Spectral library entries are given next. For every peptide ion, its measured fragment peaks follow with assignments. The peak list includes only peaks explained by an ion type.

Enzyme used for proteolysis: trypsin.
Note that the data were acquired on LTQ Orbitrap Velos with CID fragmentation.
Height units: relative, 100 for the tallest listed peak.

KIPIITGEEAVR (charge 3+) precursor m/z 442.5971
[
761.378[17] [y(7)]
723.476[4] [b(7)]
666.455[20] [b(6)]
660.330[34] [y(6)]
603.310[20] [y(5)]
590.341[5] [y(11)-H2O(2+)]
576.337[18] [b(11)(2+)]
565.407[53] [b(5)]
542.804[25] [y(10)(2+)]
533.798[19] [y(10)-H2O(2+)]
526.803[32] [b(10)(2+)]
517.796[4] [b(10)-H2O(2+)]
494.279[4] [y(9)(2+)]
491.284[45] [b(9)(2+)]
482.279[4] [b(9)-H2O(2+)]
474.266[42] [y(4)]
452.323[25] [b(4)]
428.727[4] [y(8)-H2O(2+)]
426.762[45] [b(8)(2+)]
417.758[8] [b(8)-H2O(2+)]
381.193[100] [y(7)(2+)]
372.188[9] [y(7)-H2O(2+)]
362.242[7] [b(7)(2+)]
353.236[39] [b(7)-H2O(2+)]
345.224[38] [y(3)]
333.731[47] [b(6)(2+)]
330.669[34] [y(6)(2+)]
324.726[6] [b(6)-H2O(2+)]
321.665[6] [y(6)-H2O(2+)]
302.158[4] [y(5)(2+)]
283.207[5] [b(5)(2+)]
274.187[24] [y(2)]
242.186[12] [b(2)]
227.175[3] [internal II]
199.180[4] [internal II-CO]
175.119[16] [y(1)]
]
Assignment confidence: 99%

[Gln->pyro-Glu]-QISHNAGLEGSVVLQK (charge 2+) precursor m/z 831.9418
[
1516.769[22] [b(15)]
1388.711[48] [b(14)]
1275.631[51] [b(13)]
1214.674[52] [y(12)]
1176.562[22] [b(12)]
1158.558[24] [b(12)-H2O]
1100.631[64] [y(11)]
1029.593[89] [y(10)]
972.574[13] [y(9)]
933.440[52] [b(9)]
859.486[49] [y(8)]
804.399[45] [b(8)]
767.909[14] [y(15)-NH3(2+)]
730.444[63] [y(7)]
719.877[100] [y(14)(2+)]
711.376[14] [y(14)-NH3(2+)]
691.309[15] [b(7)]
676.371[30] [y(13)(2+)]
634.293[74] [b(6)]
579.778[20] [b(12)-H2O(2+)]
563.257[68] [b(5)]
487.324[27] [y(4)]
449.214[23] [b(4)]
421.218[12] [a(4)]
388.255[37] [y(3)]
]
Assignment confidence: 99%

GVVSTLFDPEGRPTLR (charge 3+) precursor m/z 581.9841
[
819.423[4] [b(8)]
794.426[21] [y(14)(2+)]
776.411[2] [b(15)-H2O(2+)]
744.893[46] [y(13)(2+)]
704.398[5] [b(7)]
701.377[18] [y(12)(2+)]
650.854[42] [y(11)(2+)]
629.824[4] [b(12)(2+)]
594.311[100] [y(10)(2+)]
557.329[36] [b(6)]
539.318[11] [b(6)-H2O]
529.954[19] [y(14)(3+)]
520.777[19] [y(9)(2+)]
486.302[3] [y(4)]
463.264[29] [y(8)(2+)]
444.244[7] [b(5)]
426.235[9] [b(5)-H2O]
350.215[2] [y(6)(2+)]
343.197[4] [b(4)]
256.165[5] [b(3)]
]
Assignment confidence: 99%